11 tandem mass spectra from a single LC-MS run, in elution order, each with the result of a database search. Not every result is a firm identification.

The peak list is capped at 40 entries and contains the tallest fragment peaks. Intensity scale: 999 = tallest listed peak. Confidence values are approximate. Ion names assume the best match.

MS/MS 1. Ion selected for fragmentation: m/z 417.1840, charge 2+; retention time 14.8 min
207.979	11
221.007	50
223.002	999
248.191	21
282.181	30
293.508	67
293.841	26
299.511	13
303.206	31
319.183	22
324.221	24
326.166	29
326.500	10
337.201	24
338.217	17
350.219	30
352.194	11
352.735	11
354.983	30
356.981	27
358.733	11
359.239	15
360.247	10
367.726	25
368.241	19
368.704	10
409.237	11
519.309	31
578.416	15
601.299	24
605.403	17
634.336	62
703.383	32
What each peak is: {"337.201": "y3", "519.309": "y5-H3PO4", "634.336": "y6-H3PO4"}
Sequences that fit:
  TDS(ph)IGEK(+4): 0.65
  T(ph)DSIGEK(+4): 0.20
  something else: 0.15
Too few site-determining ions to place the modification firmly.

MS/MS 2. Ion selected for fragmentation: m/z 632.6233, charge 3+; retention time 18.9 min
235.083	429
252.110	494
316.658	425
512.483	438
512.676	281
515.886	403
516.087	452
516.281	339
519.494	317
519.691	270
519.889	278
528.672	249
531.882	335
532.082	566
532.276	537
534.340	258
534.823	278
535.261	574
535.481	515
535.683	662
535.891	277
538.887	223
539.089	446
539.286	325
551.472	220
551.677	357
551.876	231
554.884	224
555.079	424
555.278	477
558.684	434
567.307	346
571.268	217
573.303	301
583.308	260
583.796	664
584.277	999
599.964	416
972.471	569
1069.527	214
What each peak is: {"972.471": "y10", "1069.527": "y11", "535.261": "y11++", "583.796": "y12++", "316.658": "b5-H3PO4++", "599.964": "precursor-H3PO4+++"}
Sequences that fit:
  R(+6)R(+6)S(ph)AS(ph)PPPATSSSSSSR(+6): 0.60
  something else: 0.40

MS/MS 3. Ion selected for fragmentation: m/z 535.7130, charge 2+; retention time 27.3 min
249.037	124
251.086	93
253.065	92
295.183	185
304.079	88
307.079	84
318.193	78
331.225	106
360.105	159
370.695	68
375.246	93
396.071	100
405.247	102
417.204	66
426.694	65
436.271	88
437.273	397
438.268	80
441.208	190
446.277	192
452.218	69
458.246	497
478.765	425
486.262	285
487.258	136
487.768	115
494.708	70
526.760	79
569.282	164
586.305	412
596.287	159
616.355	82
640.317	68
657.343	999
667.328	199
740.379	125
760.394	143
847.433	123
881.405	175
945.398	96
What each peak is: {"458.246": "y4", "586.305": "y5", "657.343": "y6", "569.282": "y5-NH3", "640.317": "y6-NH3"}
Sequences that fit:
  MS(ph)DAQGSYK(+4): 0.50
  something else: 0.50

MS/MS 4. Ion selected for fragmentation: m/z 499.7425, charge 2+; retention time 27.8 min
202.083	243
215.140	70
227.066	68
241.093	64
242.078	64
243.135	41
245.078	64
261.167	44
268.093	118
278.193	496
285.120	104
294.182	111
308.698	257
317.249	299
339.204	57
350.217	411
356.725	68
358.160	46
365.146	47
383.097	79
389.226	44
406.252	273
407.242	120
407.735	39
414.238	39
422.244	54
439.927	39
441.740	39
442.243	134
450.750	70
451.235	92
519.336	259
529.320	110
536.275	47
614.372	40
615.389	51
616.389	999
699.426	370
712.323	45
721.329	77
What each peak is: {"278.193": "y2", "406.252": "y3", "519.336": "y4", "616.389": "y5", "308.698": "y5++", "202.083": "b2", "383.097": "b3", "261.167": "y2-NH3", "389.226": "y3-NH3", "699.426": "y6-H3PO4", "350.217": "y6-H3PO4++", "407.242": "y7-H3PO4++", "285.120": "b3-H3PO4", "450.750": "precursor-H3PO4++", "339.204": "internal PLQ"}
Sequences that fit:
  SNT(ph)PLQPR(+6): 0.99
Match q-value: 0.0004; Order not shown by the fragments: S1-N2, P7-R8

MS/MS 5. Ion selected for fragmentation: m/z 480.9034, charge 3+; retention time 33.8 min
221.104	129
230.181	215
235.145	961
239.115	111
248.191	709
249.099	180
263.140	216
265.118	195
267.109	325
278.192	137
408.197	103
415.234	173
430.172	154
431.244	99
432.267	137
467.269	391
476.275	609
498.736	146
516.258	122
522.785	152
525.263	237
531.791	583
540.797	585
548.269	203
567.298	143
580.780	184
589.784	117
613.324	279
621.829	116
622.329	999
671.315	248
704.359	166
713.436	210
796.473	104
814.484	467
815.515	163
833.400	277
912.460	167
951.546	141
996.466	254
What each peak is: {"248.191": "y2", "912.460": "y7", "525.263": "y8++", "589.784": "y9++", "671.315": "y10++", "263.140": "b2", "230.181": "y2-H2O", "713.436": "y6-H3PO4", "814.484": "y7-H3PO4", "951.546": "y8-H3PO4", "476.275": "y8-H3PO4++", "516.258": "y8-H2O++", "540.797": "y9-H3PO4++", "580.780": "y9-H2O++", "622.329": "y10-H3PO4++", "548.269": "b9-H3PO4++", "235.145": "a2", "221.104": "internal HT-H2O", "239.115": "internal HT", "249.099": "internal EH-H2O", "267.109": "internal EH", "430.172": "internal YEH"}
Sequences that fit:
  VYEHTSR(+6)FS(ph)PK(+4): 0.90
  VYEHTS(ph)R(+6)FSPK(+4): 0.05
Too few site-determining ions to place the modification firmly.
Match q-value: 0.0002; Order not shown by the fragments: T5-S9, P10-K11

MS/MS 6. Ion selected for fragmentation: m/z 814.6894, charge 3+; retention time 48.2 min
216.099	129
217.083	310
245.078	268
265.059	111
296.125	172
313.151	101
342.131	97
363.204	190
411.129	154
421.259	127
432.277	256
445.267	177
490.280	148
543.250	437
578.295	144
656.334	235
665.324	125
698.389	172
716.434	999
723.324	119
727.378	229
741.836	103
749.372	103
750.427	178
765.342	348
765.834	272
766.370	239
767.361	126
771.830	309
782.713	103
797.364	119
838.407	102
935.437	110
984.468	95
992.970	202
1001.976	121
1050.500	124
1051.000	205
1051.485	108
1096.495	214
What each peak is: {"411.129": "y3", "543.250": "y4", "656.334": "y5", "727.378": "y6", "245.078": "b2", "342.131": "b3", "265.059": "y2-H2O", "313.151": "y3-H3PO4", "838.407": "y7-NH3", "1001.976": "y19-H3PO4++", "1050.500": "y20-H3PO4++", "217.083": "a2", "363.204": "internal PPPA", "578.295": "internal PPPASQ", "1051.000": "y20-H3PO4++ iso1"}
Sequences that fit:
  DEPPPASQSTSQDC(cam)SQALK(+4)QS(ph)P: 0.90
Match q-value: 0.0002; Order not shown by the fragments: D1-E2, P4-Q16, Q20-P22

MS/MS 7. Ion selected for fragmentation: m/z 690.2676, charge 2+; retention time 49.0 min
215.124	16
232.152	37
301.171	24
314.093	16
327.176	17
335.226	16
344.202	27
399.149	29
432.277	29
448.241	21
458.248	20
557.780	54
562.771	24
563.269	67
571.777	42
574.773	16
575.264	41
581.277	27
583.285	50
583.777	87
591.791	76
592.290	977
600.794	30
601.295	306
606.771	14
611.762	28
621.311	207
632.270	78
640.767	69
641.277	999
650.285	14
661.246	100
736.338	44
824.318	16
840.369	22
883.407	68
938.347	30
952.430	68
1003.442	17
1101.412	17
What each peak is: {"344.202": "y2", "458.248": "y3", "621.311": "y4", "736.338": "y5", "883.407": "y6", "606.771": "y8++", "327.176": "y2-NH3", "952.430": "y7-H3PO4", "557.780": "y8-H3PO4++", "232.152": "b2-H3PO4", "399.149": "b3-H3PO4", "661.246": "b5-H3PO4", "824.318": "b6-H3PO4", "938.347": "b7-H3PO4", "1101.412": "b8-H3PO4", "641.277": "precursor-H3PO4++"}
Sequences that fit:
  S(ph)R(+6)S(ph)FDYNYR(+6): 0.99
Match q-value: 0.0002; Order not shown by the fragments: R2-S3, Y8-R9

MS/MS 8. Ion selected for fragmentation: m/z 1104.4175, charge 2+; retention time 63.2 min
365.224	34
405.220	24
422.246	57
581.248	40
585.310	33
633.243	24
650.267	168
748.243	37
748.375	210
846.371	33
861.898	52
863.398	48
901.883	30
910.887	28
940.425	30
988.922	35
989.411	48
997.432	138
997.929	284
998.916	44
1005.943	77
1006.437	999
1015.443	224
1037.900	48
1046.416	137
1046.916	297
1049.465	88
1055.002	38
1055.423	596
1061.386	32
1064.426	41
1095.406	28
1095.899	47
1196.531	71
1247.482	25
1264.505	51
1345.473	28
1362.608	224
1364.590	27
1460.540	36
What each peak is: {"365.224": "y3", "422.246": "y4", "585.310": "y5", "748.375": "y6", "863.398": "y7", "1049.465": "y9", "1196.531": "y10", "581.248": "b4", "748.243": "b5", "405.220": "y4-NH3", "846.371": "y7-NH3", "1362.608": "y12-H3PO4", "910.887": "y15-H3PO4++", "650.267": "b5-H3PO4", "1061.386": "b8-H3PO4", "1055.423": "precursor-H3PO4++", "1095.406": "precursor-H2O++", "1095.899": "precursor-NH3++"}
Sequences that fit:
  C(cam)EER(+6)S(ph)PS(ph)FGEDYYGPSR(+6): 0.99
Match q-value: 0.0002; Order not shown by the fragments: C1-R4, P6-S7, G9-E10, P15-R17

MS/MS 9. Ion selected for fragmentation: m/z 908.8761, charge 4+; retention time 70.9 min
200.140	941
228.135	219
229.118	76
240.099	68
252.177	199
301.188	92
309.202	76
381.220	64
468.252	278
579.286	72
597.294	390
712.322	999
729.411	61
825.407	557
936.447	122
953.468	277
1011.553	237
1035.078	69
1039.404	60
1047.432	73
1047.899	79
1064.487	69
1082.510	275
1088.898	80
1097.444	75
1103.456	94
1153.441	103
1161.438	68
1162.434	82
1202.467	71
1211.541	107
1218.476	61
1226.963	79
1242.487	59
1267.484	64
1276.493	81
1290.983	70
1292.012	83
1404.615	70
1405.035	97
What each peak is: {"252.177": "y2", "381.220": "y3", "468.252": "y4", "597.294": "y5", "712.322": "y6", "825.407": "y7", "953.468": "y8", "1082.510": "y9", "1211.541": "y10", "1097.444": "y27+++", "228.135": "b2", "1039.404": "b17++", "579.286": "y5-H2O", "936.447": "y8-NH3", "1202.467": "b20-H2O++", "1267.484": "b21-NH3++", "200.140": "a2", "229.118": "internal ID"}
Sequences that fit:
  NIDDAS(ph)QM(ox)DLFHR(+6)DSDDDQTEEQLDESEAR(+6): 0.55
  NIDDASQM(ox)DLFHR(+6)DS(ph)DDDQTEEQLDESEAR(+6): 0.30
Too few site-determining ions to place the modification firmly.

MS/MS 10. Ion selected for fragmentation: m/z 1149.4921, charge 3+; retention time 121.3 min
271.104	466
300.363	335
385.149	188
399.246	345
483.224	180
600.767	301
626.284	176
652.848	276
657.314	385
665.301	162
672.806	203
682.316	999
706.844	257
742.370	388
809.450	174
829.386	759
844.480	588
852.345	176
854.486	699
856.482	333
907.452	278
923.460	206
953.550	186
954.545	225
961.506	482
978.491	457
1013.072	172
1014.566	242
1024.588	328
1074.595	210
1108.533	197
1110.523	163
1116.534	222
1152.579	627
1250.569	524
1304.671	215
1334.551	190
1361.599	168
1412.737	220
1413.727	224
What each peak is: {"399.246": "y3", "1250.569": "y10", "907.452": "b8", "978.491": "b9", "665.301": "b12++", "809.450": "y7-H3PO4", "1152.579": "y10-H3PO4", "1361.599": "y11-NH3"}
Sequences that fit:
  LHAVDEELASS(ph)PVC(cam)MDSFQPMDDS(ph)LIAFR(+6): 0.40
  LHAVDEELAS(ph)SPVC(cam)MDSFQPMDDS(ph)LIAFR(+6): 0.10
  LHAVDEELASSPVC(cam)MDS(ph)FQPMDDS(ph)LIAFR(+6): 0.10
  something else: 0.40
Too few site-determining ions to place the modification firmly.

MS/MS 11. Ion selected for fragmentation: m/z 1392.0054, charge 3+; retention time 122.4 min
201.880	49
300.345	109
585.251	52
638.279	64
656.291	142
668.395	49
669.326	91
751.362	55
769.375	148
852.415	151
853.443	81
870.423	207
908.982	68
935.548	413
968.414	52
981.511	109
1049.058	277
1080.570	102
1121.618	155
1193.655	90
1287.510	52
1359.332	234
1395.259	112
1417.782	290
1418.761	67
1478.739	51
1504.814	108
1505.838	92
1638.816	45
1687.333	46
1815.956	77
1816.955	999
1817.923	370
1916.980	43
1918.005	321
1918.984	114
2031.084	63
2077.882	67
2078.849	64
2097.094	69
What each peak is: {"669.326": "y6", "853.443": "y8", "981.511": "y9", "1080.570": "y10", "1193.655": "y11", "1505.838": "y14", "2097.094": "y19", "1049.058": "y19++", "1395.259": "y25++", "1478.739": "y26++", "1687.333": "y31++", "2077.882": "b20", "1417.782": "y13-NH3", "1287.510": "b14-H3PO4", "1359.332": "precursor-H3PO4+++"}
Sequences that fit:
  AASEQQADTSGGDS(ph)PK(+4)DESK(+4)PPFSYAQLIVQAISSAQDR(+6): 0.75
  AASEQQADTS(ph)GGDSPK(+4)DESK(+4)PPFSYAQLIVQAISSAQDR(+6): 0.05
  something else: 0.20
Too few site-determining ions to place the modification firmly.

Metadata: The analysed material came from Homo sapiens. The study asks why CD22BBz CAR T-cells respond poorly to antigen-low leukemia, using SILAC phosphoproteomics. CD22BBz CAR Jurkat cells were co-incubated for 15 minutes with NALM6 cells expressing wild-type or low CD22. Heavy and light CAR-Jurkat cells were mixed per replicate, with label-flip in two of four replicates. Experimental condition: strain: Jurkat (CD22BBz CAR clone) co-incubated with NALM6; material: cells; time: 15 min co-incubation; extract: phosphopeptides (TiO2 and Fe-NTA enrichment); fraction: high pH fraction 11. The protein sample was treated with trypsin for digestion. Tandem mass spectra were obtained on Q Exactive HF-X by means of HCD fragmentation.